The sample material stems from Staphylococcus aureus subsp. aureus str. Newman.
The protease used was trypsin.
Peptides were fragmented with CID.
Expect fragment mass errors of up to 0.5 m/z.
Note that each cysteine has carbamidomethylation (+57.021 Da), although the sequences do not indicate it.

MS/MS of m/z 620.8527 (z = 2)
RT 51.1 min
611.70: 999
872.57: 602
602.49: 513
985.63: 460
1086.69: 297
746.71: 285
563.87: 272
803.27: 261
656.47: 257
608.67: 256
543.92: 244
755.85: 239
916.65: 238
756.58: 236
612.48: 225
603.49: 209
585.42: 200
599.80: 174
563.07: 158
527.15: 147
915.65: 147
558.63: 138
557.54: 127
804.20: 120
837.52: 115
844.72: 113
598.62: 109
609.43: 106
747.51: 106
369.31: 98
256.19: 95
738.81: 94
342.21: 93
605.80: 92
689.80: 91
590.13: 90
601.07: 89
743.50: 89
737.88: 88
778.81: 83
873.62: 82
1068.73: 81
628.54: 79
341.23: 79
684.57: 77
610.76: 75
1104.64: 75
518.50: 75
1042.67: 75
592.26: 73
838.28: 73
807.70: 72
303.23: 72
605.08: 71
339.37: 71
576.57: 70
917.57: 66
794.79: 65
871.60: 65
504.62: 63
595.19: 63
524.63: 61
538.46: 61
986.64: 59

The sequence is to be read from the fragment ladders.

Converting the precursor at m/z 620.8527 (2+) to neutral mass gives 1239.691 Da.

y fragments, read from the C-terminus, starting with one water and one proton (19.018):
y(n) 256.19: +237.17 = an unresolved gap
y(n) 369.31: +113.12 = L/I
y(n) 585.42: +216.11 = possibly D + T, or E + S
y(n) 684.57: +99.15 = V
MH+ - last y ion: 556.13 = an unresolved gap

The b-ion series, read from the N-terminus, with a start of 1.007 (one proton):
b(n) 557.54: +556.53 = an unresolved gap
b(n) 656.47: +98.93 = V
b(n) 743.50: +87.03 = S
b(n) 872.57: +129.07 = E
b(n) 985.63: +113.06 = L/I
b(n) 1086.69: +101.06 = T
How far from the last b ion to MH+ minus water? 136.00 = an unresolved gap

These steps get as far as <gap 556.53>VSELT<gap 136.00>, leaving the gaps open. L = Leu or Ile.

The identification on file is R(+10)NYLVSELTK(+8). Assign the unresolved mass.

Gap 556.53 -> R(+10)NYL (556.300)
Gap 136.00 -> K(+8) (136.109)
The whole peptide comes to 1239.694 Da, against 1239.691 measured.

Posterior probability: 0.95
Identified fragments: y2 = 256.19, y3 = 369.31, b9(2+) = 543.92, b4 = 557.54, y5 = 585.42, precursor-H2O(2+) = 611.70, a5 = 628.54, b5 = 656.47, y6 = 684.57, b6 = 743.50, b7 = 872.57, b7 isotope = 873.62, b8 = 985.63, b8 isotope = 986.64, b9-H2O = 1068.73, b9 = 1086.69